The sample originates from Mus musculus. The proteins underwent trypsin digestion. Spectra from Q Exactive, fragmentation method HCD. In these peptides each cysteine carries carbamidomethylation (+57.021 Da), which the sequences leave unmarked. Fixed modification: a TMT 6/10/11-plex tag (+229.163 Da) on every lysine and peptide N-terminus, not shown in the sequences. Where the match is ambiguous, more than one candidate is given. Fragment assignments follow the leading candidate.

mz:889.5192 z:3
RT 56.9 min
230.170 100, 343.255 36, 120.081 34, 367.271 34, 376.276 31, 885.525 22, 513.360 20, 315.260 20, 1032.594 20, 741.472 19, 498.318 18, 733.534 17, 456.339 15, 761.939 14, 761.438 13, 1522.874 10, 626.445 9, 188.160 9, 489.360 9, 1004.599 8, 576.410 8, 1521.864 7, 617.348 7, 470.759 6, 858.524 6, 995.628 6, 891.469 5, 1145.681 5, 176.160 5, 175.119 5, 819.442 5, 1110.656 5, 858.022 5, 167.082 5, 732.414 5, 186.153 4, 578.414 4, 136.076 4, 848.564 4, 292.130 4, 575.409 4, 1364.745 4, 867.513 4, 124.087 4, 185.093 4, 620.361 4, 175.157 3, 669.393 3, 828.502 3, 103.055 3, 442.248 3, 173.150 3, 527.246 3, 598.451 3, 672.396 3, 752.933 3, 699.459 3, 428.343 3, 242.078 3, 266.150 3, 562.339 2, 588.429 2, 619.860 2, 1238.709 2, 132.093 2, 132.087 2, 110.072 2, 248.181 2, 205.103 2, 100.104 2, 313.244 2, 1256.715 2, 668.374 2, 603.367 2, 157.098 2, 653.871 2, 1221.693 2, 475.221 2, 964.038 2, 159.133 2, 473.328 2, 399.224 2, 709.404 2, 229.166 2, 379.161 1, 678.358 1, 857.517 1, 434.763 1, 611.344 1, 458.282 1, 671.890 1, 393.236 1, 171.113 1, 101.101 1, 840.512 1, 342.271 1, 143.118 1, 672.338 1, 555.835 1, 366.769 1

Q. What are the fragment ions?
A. 120.081 immonium F | 143.118 internal-IG-28 | 157.098 internal-PS-28 | 167.082 internal-PS-18 | 171.113 internal-IG | 185.093 internal-PS | 230.170 cleaved tag | 292.130 internal-SGF | 315.260 a1 | 343.255 b1 | 367.271 y2^2 | 376.276 y1 | 399.224 internal-IGLD | 428.343 a2 | 456.339 b2 | 498.318 y4^2 | 513.360 b3 | 527.246 internal-PSVQD | 555.835 y5^2 | 598.451 a4 | 611.344 y6-17^2 | 619.860 y6^2 | 620.361 internal-FDK | 626.445 b4 | 669.393 y7^2 | 733.534 y2 | 741.472 b5 | 761.438 y9^2 | 761.939 y9^2+i | 828.502 b6 | 848.564 y3 | 867.513 b7-18 | 885.525 b7 | 995.628 y4 | 1004.599 a8 | 1032.594 b8 | 1110.656 y5 | 1145.681 b9 | 1221.693 y6-17 | 1238.709 y6 | 1521.864 y9 | 1522.874 y9+i

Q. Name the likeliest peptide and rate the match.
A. {"IIGLDSGFIPSVQDFDKK": 0.99}

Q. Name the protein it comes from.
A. Oxysterol-binding protein (Osbpl9, A0A0A6YXH3), residues 128 to 145.

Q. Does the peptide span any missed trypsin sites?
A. n = 1; after K17.